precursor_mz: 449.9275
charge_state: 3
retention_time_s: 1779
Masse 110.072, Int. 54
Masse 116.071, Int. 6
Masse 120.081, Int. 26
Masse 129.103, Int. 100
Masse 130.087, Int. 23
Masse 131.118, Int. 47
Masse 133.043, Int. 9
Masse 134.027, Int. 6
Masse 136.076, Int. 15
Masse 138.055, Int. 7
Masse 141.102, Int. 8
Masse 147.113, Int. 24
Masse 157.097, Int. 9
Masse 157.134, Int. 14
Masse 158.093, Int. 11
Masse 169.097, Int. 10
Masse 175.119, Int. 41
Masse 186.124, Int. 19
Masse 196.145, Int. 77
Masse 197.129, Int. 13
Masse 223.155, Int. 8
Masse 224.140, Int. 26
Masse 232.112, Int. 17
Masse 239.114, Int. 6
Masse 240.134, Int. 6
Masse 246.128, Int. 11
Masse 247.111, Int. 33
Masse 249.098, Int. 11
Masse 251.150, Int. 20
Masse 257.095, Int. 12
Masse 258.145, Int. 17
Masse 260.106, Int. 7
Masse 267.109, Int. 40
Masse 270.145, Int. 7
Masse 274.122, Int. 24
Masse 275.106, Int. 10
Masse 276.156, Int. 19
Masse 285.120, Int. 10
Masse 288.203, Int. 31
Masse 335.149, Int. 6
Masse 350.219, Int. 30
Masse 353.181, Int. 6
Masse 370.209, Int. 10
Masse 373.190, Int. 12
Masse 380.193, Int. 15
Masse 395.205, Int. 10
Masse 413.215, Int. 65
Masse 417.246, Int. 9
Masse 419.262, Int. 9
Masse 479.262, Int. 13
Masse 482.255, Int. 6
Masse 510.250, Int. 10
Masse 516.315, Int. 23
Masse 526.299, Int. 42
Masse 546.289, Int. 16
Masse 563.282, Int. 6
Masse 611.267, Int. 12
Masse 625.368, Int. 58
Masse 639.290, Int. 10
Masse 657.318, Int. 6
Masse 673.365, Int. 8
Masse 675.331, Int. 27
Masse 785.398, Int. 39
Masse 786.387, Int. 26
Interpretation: GVFTK[Carbamidomethyl]ELPSGKK (prob. 30%) or GVFTKE[Carbamidomethyl]LPSGKK (prob. 10%)
Too few site-determining ions to place the modification firmly.
Neutral mass: 1346.761 Da
Fragment matches (best match): 120.08: Imm-F | 129.10: a_2 | 130.09: y_1-NH3 | 147.11: y_1 | 157.10: b_2 | 419.26: y_4 | 516.32: y_5

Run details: This one is from Mus musculus. The digesting enzyme was trypsin. The instrument was Q Exactive HF, and the fragmentation method was HCD.